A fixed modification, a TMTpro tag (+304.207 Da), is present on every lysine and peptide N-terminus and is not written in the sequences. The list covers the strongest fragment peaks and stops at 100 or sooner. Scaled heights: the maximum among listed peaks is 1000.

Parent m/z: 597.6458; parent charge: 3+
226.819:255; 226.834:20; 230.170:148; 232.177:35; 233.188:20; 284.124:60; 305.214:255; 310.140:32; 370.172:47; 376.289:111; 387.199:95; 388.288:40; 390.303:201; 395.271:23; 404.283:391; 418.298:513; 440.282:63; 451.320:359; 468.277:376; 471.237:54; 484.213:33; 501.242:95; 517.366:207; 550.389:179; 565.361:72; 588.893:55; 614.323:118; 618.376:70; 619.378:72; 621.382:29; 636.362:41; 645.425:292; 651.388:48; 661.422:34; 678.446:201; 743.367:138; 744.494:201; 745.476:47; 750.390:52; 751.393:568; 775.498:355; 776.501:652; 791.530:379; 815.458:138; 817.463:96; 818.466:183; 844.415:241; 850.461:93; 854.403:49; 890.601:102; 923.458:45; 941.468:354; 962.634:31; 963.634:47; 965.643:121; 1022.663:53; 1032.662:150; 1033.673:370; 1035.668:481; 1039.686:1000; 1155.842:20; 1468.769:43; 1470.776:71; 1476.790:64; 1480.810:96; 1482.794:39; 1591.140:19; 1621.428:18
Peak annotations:
| m/z | ion |
|---|---|
| 284.124 | internal-PAD |
| 305.214 | intact tag |
| 370.172 | y3-NH3 |
| 387.199 | y3 |
| 440.282 | a1 |
| 468.277 | b1 |
| 471.237 | y8++ |
| 484.213 | y4-NH3 |
| 501.242 | y4 |
| 614.323 | y5 |
| 636.362 | b3 |
| 743.367 | y6 |
| 751.393 | b4 |
| 844.415 | y7 |
| 850.461 | b5 |
| 923.458 | y8-H2O |
| 941.468 | y8 |
Best candidate: YPADVPTEINPDR - 0.99
Chemical formula: C73[13C]7H124N18[15N]2O26 | Intensity explained: 24% | Bond coverage: 9 of 12 | Neutral mass: 1789.916 Da

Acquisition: The digesting enzyme was trypsin. Acquisition was done on Orbitrap Fusion Lumos.